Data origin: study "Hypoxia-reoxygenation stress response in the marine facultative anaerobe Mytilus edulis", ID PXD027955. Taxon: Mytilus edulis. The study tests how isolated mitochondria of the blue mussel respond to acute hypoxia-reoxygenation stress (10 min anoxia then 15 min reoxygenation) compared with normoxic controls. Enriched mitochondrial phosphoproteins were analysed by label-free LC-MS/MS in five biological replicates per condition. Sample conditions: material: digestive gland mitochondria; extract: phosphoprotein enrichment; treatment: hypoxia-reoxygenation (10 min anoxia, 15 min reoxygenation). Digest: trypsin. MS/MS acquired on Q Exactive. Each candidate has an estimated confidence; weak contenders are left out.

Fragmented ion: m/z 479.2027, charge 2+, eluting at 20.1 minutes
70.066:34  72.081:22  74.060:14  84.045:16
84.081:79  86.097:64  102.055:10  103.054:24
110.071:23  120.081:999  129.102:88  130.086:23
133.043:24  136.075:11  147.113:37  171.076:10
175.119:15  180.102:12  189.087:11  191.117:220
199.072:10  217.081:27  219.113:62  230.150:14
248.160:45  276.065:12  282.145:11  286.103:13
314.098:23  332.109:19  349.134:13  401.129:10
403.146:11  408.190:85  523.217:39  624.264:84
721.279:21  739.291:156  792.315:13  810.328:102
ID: FADTDC(cam)TK (confidence 99%)
Elemental formula: C39H60N10O16S
Theoretical neutral mass: 956.3909 Da
Precursor error: -0.1 ppm
Share of listed intensity explained: 89%
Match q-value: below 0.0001
Observed mass: 956.391 Da
Order not fixed by the main ion series: none
Explained peaks:
  120.081 imm(F)
  191.117 a2
  739.291 y6
  810.328 y7
  129.102 y1-H2O
  408.190 y3
  624.264 y5
  84.081 imm(K-NH3)
  219.113 b2
  248.160 y2
  523.217 y4
  147.113 y1
  217.081 DT internal
  133.043 imm(C(cam))
  130.086 y1-NH3
  314.098 DTD-H2O internal
  721.279 y6-H2O
  332.109 DTD internal
  74.060 imm(T)
  230.150 y2-H2O
  792.315 y7-H2O
  276.065 DC(cam) internal
  189.087 DT-CO internal
  403.146 ADTD internal
  199.072 DT-H2O internal